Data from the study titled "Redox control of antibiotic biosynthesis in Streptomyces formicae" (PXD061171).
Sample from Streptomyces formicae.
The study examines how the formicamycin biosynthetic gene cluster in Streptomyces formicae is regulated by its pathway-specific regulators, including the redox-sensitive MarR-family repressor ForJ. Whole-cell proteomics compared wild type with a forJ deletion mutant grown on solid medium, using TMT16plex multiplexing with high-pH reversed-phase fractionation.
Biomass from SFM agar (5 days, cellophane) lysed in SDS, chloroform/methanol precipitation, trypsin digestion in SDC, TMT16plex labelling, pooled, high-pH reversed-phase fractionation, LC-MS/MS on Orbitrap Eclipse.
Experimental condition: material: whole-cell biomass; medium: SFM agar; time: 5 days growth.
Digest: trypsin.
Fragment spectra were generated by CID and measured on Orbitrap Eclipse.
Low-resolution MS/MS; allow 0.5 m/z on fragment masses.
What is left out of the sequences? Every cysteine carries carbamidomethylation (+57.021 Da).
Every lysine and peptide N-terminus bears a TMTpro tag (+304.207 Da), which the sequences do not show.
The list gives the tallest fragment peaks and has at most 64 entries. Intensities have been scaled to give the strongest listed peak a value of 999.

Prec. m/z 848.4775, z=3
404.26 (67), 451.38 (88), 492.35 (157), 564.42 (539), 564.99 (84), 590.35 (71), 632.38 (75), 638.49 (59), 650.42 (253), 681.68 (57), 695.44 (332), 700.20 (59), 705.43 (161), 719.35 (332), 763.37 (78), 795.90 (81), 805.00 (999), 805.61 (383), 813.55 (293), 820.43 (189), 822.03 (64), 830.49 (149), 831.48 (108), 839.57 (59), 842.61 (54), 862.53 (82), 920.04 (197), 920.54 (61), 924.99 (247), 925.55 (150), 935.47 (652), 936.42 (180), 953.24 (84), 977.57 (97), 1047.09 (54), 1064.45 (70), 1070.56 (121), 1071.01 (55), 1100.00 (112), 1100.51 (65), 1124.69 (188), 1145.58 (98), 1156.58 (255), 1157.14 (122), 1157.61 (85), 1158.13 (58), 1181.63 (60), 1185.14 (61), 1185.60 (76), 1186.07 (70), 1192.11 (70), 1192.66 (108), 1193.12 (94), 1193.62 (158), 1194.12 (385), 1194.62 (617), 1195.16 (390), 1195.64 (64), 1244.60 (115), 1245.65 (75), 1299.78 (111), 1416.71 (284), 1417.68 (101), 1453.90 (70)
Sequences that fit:
  VGEN(+0.98)DDPLVGDKPFK | 99%
Mods: deamidation on N4; Elemental formula: C96[13C]21H186N20[15N]6O35; Calculated monoisotopic mass: 2542.4101 Da; Matched intensity: 48%; Bond coverage: 10 of 14; Measured neutral mass: 2542.411 Da; Residues whose order the peaks leave open: G2-E3, P7-L8, G10-D11, P13-F14
Fragment annotation: 805.00 [y9++], 935.47 [b6], 564.42 [b8-H2O++ or y4++], 695.44 [y3], 1416.71 [b11], 650.42 [y6++], 924.99 [b12++], 920.04 [y11++], 820.43 [b5], 936.42 [b6 M+1], 705.43 [b4], 1070.56 [y14++], 1244.60 [b9], 1299.78 [y6], 1417.68 [b11 M+1], 1145.58 [b8], 977.57 [y12++], 451.38 [y1], 862.53 [y10++], 1245.65 [b9 M+1], 590.35 [b3], 404.26 [b1], 1047.09 [b14++], 842.61 [precursor-H2O+++]